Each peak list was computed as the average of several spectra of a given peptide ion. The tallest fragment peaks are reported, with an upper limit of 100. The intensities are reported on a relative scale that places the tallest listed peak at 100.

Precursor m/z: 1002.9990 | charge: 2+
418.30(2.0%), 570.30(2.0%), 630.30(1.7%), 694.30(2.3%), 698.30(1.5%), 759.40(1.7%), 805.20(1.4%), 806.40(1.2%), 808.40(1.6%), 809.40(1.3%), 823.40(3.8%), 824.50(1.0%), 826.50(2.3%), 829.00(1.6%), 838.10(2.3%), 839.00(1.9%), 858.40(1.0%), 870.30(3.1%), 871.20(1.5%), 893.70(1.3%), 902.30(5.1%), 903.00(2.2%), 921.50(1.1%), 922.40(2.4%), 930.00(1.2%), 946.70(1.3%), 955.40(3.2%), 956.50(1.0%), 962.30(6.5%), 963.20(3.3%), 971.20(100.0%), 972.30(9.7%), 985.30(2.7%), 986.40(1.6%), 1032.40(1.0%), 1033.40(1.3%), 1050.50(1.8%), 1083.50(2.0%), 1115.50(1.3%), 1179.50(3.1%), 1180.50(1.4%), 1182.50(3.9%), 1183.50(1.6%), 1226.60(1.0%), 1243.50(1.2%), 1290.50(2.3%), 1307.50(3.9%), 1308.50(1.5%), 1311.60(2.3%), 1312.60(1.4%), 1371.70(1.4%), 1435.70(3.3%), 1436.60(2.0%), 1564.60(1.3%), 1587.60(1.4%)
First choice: LAQQEKQEQVEM(+15.99)ESLAK
Certainty: 99%
Mods: oxidation on M12
Chemical formula: C83H141N23O32S
Intensity explained: 22%
Stretches of unproven order: L1-E5, M12-E13, S14-K17
Peak labels:
  418.30 y4
  694.30 y6
  823.40 y7
  922.40 y8
  1179.50 y10
  1307.50 y11
  1435.70 y12
  570.30 b5
  826.50 b7
  955.40 b8
  1083.50 b9
  1182.50 b10
  1311.60 b11
  1290.50 y11-NH3
  824.50 y7 isotope
  956.50 b8 isotope
  1180.50 y10 isotope
  1183.50 b10 isotope
  1308.50 y11 isotope
  1312.60 b11 isotope
  1436.60 y12 isotope

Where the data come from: Taxonomy: Rattus norvegicus. Fragmentation = CID. Expect fragment mass errors of up to 0.5 m/z.